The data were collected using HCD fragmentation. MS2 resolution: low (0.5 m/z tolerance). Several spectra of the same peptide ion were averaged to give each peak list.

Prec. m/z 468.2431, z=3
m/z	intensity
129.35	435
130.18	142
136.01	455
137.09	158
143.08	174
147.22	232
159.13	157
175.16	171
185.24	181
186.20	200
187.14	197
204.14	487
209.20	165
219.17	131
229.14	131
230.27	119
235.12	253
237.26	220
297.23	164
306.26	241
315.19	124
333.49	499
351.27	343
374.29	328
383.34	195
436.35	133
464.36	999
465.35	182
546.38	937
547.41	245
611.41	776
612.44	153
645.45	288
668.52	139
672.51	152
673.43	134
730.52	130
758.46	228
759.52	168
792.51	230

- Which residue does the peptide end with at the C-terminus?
  Lysine (K).

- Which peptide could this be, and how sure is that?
  HVNLM[+15.9949]FVGDGIGK [99%]

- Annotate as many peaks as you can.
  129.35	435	unknown
130.18	142	unknown
136.01	455	unknown
137.09	158	unknown
143.08	174	unknown
147.22	232	y1
159.13	157	unknown
175.16	171	unknown
185.24	181	unknown
186.20	200	y2-H2O
187.14	197	unknown
204.14	487	y2
209.20	165	a2
219.17	131	b2-H2O
229.14	131	unknown
230.27	119	unknown
235.12	253	unknown
237.26	220	b2
297.23	164	unknown
306.26	241	b5²⁺
315.19	124	unknown
333.49	499	unknown
351.27	343	b3
374.29	328	y4
383.34	195	unknown
436.35	133	a4
464.36	999	b4
465.35	182	b4 iso1
546.38	937	y6
547.41	245	y6 iso1
611.41	776	b5
612.44	153	b5 iso1
645.45	288	y7
668.52	139	unknown
672.51	152	unknown
673.43	134	unknown
730.52	130	unknown
758.46	228	b6
759.52	168	unknown
792.51	230	y8

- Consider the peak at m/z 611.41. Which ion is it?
  m/z 611.41 = b5; the first 5 residues (HVNLM), charge 1+.

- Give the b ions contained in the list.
  b2, b3, b4, b5 and b6.

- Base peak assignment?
  Ion: b4. m/z: 464.36. Corresponds to the first 4 residues (HVNL), charge 1+.

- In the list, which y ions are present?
  y1, y2, y4, y6, y7 and y8.